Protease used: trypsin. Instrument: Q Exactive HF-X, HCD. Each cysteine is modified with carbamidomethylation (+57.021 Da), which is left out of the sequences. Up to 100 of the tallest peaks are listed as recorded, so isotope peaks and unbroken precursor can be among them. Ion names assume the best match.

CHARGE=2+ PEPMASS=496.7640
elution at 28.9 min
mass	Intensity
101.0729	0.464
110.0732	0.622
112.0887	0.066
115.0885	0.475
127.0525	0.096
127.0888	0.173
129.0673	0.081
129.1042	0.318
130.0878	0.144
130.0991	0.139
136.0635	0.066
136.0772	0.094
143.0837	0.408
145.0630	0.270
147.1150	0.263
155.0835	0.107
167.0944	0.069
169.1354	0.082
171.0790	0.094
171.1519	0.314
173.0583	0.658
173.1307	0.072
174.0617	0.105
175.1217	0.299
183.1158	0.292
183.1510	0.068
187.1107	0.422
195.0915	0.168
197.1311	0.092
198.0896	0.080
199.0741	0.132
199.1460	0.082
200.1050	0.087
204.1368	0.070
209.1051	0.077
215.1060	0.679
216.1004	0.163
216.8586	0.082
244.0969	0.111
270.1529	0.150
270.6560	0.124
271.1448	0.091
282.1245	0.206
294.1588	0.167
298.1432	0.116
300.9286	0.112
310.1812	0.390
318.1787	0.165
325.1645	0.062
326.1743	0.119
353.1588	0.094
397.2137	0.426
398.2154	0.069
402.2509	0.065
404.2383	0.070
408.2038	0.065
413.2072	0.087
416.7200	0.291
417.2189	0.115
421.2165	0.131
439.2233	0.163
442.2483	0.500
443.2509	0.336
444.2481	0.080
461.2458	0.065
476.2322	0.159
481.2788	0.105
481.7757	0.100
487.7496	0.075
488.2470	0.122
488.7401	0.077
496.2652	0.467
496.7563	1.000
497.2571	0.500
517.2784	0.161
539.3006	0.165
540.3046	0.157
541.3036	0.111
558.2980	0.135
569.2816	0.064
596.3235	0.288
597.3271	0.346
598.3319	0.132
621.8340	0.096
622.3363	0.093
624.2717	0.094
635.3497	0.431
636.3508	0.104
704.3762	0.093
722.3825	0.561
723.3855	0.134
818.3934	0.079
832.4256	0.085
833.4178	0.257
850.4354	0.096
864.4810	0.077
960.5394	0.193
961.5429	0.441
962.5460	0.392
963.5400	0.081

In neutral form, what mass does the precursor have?
With 1.00728 as the proton mass, (m/z − 1.00728) × 2 = 991.513 Da.

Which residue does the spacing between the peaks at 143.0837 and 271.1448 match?
Observed 128.0611, residue mass 128.0586, matched to glutamine (Q).

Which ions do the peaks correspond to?
147.12 y1
310.18 y2
439.22 y3
635.35 y5
318.18 y5++
722.38 y6
850.44 y7
461.25 y8++
143.08 b2
271.14 b3
129.10 y1-H2O
130.09 y1-NH3
421.22 y3-H2O
704.38 y6-H2O
832.43 y7-H2O
833.42 y7-NH3
416.72 y7-H2O++
115.09 a2
488.25 parent-NH3++
326.17 int(PVE)
413.21 int(SPVE)
101.07 imm(Q)
136.08 imm(Y)
417.22 y7-H2O++ M+1
636.35 y5 M+1
723.39 y6 M+1

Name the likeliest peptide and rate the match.
AAQSPVEYK
Certainty: 99%
Close rivals: none close

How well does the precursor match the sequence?
The m/z calculates to 496.7560, so the error is +16.1 ppm.

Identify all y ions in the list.
y1, y2, y3, y5, y6, y7 and y8.

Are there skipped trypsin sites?
No site was missed.